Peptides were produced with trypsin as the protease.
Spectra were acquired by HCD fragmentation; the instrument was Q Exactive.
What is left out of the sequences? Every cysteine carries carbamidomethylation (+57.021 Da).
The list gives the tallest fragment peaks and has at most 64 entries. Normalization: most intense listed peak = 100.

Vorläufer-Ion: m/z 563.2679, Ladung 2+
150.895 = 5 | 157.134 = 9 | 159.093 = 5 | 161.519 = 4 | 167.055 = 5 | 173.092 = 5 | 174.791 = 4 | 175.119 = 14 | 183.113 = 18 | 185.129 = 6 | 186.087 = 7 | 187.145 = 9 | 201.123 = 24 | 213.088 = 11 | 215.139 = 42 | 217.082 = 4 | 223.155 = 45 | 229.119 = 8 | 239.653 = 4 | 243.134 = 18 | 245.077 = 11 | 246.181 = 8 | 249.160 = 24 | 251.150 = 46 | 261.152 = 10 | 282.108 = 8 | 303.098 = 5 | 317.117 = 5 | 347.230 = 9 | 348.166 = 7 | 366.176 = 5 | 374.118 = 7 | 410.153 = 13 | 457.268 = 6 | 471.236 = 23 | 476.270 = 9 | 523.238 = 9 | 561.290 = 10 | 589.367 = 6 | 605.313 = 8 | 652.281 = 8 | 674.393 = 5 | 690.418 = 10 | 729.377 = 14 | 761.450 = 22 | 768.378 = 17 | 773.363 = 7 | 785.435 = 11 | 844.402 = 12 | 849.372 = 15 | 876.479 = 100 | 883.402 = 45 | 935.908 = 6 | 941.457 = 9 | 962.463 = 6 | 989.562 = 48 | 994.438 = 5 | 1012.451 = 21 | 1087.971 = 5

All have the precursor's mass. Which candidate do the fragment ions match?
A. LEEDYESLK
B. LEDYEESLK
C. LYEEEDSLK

(B)

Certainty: 99%
Peak assignments:
- 215.139: a2
- 243.134: b2
- 347.230: y3
- 476.270: y4
- 605.313: y5
- 768.378: y6
- 883.402: y7
- 994.438: y8-H2O
- 1012.451: y8